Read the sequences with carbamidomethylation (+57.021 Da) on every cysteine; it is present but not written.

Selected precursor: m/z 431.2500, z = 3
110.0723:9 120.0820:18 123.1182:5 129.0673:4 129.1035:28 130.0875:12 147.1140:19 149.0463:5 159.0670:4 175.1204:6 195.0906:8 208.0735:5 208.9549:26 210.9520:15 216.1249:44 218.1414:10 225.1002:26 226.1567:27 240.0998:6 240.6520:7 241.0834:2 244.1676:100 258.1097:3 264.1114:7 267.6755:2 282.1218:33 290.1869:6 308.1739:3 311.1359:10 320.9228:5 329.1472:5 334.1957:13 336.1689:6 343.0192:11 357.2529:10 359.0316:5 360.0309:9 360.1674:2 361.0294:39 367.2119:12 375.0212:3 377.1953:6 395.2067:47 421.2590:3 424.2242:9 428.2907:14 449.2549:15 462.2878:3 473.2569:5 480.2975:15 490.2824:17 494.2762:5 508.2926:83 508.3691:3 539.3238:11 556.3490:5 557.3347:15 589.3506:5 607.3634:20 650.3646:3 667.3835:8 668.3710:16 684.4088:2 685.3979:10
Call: SHGLLVQQ(deam)ALPK
Confidence: 85%
Could also be: SHGLLVQ(deam)QALPK, 5%
Elemental formula: C58H98N16O17
Mass error: -1.1 ppm
Cleavages seen: 10 of 11
Protein's organism: Homo sapiens
Observed mass: 1290.728 Da
Order taken from the database: S1-H2
What each peak is, assuming the first: 147.1140 (y1), 244.1676 (y2), 357.2529 (y3), 428.2907 (y4), 557.3347 (y5), 685.3979 (y6), 225.1002 (b2), 282.1218 (b3), 395.2067 (b4), 508.2926 (b5), 607.3634 (b6), 129.1035 (y1-H2O), 130.0875 (y1-NH3), 226.1567 (y2-H2O), 668.3710 (y6-NH3), 264.1114 (b3-H2O), 377.1953 (b4-H2O), 490.2824 (b5-H2O), 589.3506 (b6-H2O), 424.2242 (b8-NH3(2+)), 367.2119 (a4), 480.2975 (a5), 195.0906 (int. HG), 258.1097 (int. QQ(deam)), 308.1739 (int. HGL), 329.1472 (int. QQ(deam)A), 421.2590 (int. HGLL), 110.0723 (imm(H))

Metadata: Sample from Homo sapiens. Enzymatic digestion was performed using trypsin. Fragmentation by HCD.